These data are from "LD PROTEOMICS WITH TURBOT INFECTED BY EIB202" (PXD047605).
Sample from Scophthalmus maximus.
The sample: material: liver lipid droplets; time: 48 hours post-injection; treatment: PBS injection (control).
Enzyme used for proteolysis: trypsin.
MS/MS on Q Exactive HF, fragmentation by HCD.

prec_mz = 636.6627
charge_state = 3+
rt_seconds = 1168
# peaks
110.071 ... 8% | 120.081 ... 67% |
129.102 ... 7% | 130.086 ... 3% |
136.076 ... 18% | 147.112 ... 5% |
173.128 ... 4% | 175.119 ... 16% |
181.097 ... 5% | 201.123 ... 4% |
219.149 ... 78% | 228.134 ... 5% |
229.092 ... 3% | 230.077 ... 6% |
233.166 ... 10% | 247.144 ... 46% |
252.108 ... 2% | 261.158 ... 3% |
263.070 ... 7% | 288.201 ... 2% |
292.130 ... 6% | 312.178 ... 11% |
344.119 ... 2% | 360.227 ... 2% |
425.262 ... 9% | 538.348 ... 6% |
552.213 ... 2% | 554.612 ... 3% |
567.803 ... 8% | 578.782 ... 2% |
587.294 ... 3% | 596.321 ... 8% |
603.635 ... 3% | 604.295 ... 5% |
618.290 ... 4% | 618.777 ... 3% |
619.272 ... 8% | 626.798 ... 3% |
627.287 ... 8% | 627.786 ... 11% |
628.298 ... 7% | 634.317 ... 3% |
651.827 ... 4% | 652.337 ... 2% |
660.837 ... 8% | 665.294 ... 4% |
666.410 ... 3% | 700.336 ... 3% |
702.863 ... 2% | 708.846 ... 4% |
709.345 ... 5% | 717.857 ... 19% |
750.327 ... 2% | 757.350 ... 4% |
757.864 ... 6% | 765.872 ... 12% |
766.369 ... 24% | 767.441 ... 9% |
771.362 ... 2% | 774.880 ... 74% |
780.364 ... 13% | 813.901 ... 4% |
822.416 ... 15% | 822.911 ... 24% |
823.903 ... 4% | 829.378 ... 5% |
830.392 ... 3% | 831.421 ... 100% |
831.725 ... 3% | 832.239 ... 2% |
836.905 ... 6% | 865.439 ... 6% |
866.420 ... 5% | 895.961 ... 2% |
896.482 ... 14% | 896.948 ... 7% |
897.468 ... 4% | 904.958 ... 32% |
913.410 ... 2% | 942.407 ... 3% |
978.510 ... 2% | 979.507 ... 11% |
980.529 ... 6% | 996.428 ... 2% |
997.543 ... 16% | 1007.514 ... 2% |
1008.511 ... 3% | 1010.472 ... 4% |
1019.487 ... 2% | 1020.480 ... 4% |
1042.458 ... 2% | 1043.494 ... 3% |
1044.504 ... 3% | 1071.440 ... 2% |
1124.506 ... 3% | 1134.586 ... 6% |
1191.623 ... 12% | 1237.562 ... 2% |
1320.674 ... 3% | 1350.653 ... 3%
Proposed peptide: VFINNEGHTETQLIHR [almost certain]
PTMs: none | Formula: C83H130N26O26 | Calculated monoisotopic mass: 1906.9650 Da | Explained intensity: 69% | Observed mass: 1906.966 Da | Residues the ladder does not order: T9-T11
Interpreted peaks:
| m/z | ion |
|---|---|
| 175.119 | y1 |
| 312.178 | y2 |
| 425.262 | y3 |
| 538.348 | y4 |
| 666.410 | y5 |
| 997.543 | y8 |
| 567.803 | y9²⁺ |
| 1191.623 | y10 |
| 596.321 | y10²⁺ |
| 1320.674 | y11 |
| 660.837 | y11²⁺ |
| 717.857 | y12²⁺ |
| 774.880 | y13²⁺ |
| 831.421 | y14²⁺ |
| 904.958 | y15²⁺ |
| 247.144 | b2 |
| 360.227 | b3 |
| 980.529 | y8-NH3 |
| 651.827 | y11-H2O²⁺ |
| 708.846 | y12-H2O²⁺ |
| 709.345 | y12-NH3²⁺ |
| 765.872 | y13-H2O²⁺ |
| 766.369 | y13-NH3²⁺ |
| 822.416 | y14-H2O²⁺ |
| 822.911 | y14-NH3²⁺ |
| 895.961 | y15-H2O²⁺ |
| 700.336 | b6-NH3 |
| 757.350 | b7-NH3 |
| 1124.506 | b10-NH3 |
| 219.149 | a2 |
| 228.134 | int(IN) |
| 229.092 | int(NN) |
| 233.166 | int(FI-CO) |
| 261.158 | int(FI) |
| 110.071 | H immonium |
| 120.081 | F immonium |